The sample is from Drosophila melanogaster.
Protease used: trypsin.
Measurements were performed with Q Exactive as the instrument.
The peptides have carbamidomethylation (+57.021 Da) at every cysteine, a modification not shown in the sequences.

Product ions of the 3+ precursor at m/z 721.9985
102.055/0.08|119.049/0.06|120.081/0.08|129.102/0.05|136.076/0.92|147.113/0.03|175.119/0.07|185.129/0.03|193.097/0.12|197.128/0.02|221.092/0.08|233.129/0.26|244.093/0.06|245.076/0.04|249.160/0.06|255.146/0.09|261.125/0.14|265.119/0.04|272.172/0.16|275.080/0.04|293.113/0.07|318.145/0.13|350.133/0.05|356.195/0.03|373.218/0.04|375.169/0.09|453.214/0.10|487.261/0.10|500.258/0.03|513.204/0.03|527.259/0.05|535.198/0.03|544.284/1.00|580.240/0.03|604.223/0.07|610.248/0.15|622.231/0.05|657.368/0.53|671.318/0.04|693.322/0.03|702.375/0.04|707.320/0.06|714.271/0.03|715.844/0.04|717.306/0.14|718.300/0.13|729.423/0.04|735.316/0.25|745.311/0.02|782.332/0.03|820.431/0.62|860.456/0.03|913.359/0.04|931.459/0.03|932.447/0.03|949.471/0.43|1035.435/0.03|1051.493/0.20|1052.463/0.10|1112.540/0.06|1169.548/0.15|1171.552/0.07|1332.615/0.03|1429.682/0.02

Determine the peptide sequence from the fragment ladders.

Precursor m/z = 721.9985, charge = 3+, neutral mass = 2162.974 Da.

y series | from C-terminus | start H2O + H+ (19.018):
y1 175.119: +156.101 = R
y2 272.172: +97.053 = P
y3 373.218: +101.046 = T
y4 487.261: +114.043 = N
y5 544.284: +57.023 = G
y6 657.368: +113.084 = L/I
y7 820.431: +163.063 = Y
y8 949.471: +129.040 = E
y9 1112.540: +163.069 = Y
y10 1169.548: +57.008 = G
y11 1332.615: +163.067 = Y
y12 1429.682: +97.067 = P
The whole peptide (MH+) lies 734.30 above the last y ion, matching a gap (residues unknown)

b fragments, read from the N-terminus, starting with one proton (1.007):
b2 261.125: +260.118 = tentatively L/I + M(+15.99), or P + Y, order unknown
b3 375.169: +114.044 = N
b4 535.198: +160.029 = C(+57.02)
b5 622.231: +87.033 = S
b6 735.316: +113.085 = L/I
b(n) 1052.463: +317.147 = a gap (residues unknown)

Combined: <gap 260.118>NCSLPYGYEYLGNTPR. These steps give only the mass of each gap. L is written for L/I.

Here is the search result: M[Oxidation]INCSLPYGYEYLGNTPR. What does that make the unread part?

M[Oxidation]I weighs 260.119, for the gap of 260.118.
Peptide mass: 2162.977 Da (calculated).

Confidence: firm
Assignments:
102.055: imm. E
136.076: imm. Y
175.119: y1
193.097: int YG-CO
197.128: b2-CH4SO
221.092: int YG
233.129: a2
255.146: y2-NH3
261.125: b2
265.119: int YE-CO
272.172: y2
275.080: int NC
293.113: int YE
318.145: int PYG
350.133: int GYE
356.195: y3-NH3
373.218: y3
375.169: b3
487.261: y4
527.259: y5-NH3
535.198: b4
544.284: y5
604.223: b5-H2O
610.248: int PYGYE
622.231: b5
657.368: y6
671.318: b6-CH4SO
707.320: a6
717.306: b6-H2O
735.316: b6
820.431: y7
931.459: y8-H2O
932.447: y8-NH3
949.471: y8
1035.435: b9-NH3
1052.463: b9
1112.540: y9
1169.548: y10
1332.615: y11
1429.682: y12